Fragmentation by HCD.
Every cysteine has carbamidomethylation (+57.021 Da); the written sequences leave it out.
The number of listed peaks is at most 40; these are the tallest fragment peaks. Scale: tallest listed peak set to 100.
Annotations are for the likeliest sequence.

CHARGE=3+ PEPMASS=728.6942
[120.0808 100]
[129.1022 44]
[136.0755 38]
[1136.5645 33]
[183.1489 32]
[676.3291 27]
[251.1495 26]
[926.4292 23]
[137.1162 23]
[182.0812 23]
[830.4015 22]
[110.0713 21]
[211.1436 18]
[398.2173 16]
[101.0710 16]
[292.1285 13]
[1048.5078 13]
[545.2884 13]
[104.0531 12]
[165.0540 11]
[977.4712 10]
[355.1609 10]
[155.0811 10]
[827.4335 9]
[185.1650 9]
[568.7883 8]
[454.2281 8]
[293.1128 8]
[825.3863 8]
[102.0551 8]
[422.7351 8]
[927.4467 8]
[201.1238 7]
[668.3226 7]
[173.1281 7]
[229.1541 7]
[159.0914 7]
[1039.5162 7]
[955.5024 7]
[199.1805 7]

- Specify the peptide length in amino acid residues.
  Residue count: 19.

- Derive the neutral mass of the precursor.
  Using (m/z − 1.00728) × 3, the mass is 2183.061 Da.

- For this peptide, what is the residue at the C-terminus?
  Y, tyrosine.

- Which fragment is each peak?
  101.0710 = Q immonium, 104.0531 = M immonium, 110.0713 = H immonium, 120.0808 = F immonium, 136.0755 = Y immonium, 155.0811 = PG internal, 182.0812 = y1+, 183.1489 = PL-CO internal, 211.1436 = PL internal, 251.1495 = b2+, 292.1285 = y2-H2O+, 293.1128 = y2-NH3+, 398.2173 = b3+, 545.2884 = b4+, 568.7883 = y10++, 676.3291 = b5+, 825.3863 = y7+, 830.4015 = b7+, 926.4292 = y8+, 977.4712 = b8+, 1039.5162 = y9+, 1048.5078 = b9+, 1136.5645 = y10+

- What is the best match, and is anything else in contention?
  1. LHFFMPGFAPLTSRGSQQY [almost certain, 99%]

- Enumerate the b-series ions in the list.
  b2, b3, b4, b5, b7, b8 and b9.

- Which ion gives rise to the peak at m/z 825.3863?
  That's y7+ at m/z 825.3863, in other words the last 7 residues (SRGSQQY), charge 1+.

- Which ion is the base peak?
  Peak at m/z 120.0808, assigned F immonium: the immonium ion of phenylalanine.